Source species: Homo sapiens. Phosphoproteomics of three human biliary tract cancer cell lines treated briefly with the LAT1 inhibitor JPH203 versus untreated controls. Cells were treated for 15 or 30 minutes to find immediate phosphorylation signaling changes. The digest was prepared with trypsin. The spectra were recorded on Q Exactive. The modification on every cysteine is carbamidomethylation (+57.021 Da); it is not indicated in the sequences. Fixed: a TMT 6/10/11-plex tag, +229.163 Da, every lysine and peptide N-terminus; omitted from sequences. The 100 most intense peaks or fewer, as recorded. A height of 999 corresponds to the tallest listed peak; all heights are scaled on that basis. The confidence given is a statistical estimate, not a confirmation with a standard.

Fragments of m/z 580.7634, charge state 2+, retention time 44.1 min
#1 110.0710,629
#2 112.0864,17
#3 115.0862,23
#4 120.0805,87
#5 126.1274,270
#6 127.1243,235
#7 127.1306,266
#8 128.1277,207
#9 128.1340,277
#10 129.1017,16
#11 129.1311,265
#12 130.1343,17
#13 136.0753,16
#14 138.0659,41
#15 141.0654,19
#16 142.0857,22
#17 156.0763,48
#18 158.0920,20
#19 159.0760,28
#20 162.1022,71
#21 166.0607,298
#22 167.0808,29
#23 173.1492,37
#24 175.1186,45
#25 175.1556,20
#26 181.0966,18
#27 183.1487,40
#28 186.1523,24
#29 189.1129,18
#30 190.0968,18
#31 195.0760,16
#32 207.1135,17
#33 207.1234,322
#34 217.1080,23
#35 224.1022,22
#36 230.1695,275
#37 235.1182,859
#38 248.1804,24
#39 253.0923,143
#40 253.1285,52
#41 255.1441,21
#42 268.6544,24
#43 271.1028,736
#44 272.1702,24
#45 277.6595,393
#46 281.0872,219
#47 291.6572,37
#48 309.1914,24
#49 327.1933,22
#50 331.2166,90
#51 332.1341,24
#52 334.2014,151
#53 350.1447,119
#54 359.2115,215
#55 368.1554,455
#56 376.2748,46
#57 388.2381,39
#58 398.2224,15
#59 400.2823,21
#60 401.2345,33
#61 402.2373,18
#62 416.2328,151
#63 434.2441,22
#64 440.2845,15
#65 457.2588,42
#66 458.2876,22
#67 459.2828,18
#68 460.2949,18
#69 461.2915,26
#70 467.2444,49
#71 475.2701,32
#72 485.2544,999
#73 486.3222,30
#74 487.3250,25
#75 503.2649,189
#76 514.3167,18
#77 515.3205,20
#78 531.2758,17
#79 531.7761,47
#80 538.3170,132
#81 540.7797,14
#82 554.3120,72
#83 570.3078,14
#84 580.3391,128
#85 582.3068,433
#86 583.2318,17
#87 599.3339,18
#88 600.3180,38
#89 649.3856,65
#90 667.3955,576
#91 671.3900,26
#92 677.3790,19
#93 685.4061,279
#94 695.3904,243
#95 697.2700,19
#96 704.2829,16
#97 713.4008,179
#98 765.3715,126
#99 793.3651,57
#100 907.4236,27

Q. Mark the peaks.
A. 271.1028 y2, 368.1554 y3, 359.2115 b1, 416.2328 b2, 583.2318 b3, 793.3651 b5, 253.0923 y2-H2O, 350.1447 y3-H2O, 398.2224 b2-H2O, 485.2544 b3-H3PO4, 695.3904 b5-H3PO4, 331.2166 a1, 388.2381 a2, 765.3715 a5, 531.7761 p-H3PO4++, 207.1234 int PH-CO, 235.1182 int PH, 110.0710 imm(H), 230.1695 cleaved tag, 126.1274 reporter ion, 127.1243 reporter ion, 127.1306 reporter ion, 128.1277 reporter ion, 128.1340 reporter ion, 129.1311 reporter ion, 130.1343 reporter ion

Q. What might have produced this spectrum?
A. EGS(+79.97)PIPHD
Assignment confidence: confident, 98%
Also possible: none

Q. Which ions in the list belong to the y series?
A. y2 and y3.

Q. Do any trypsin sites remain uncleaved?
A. Missed sites: 0.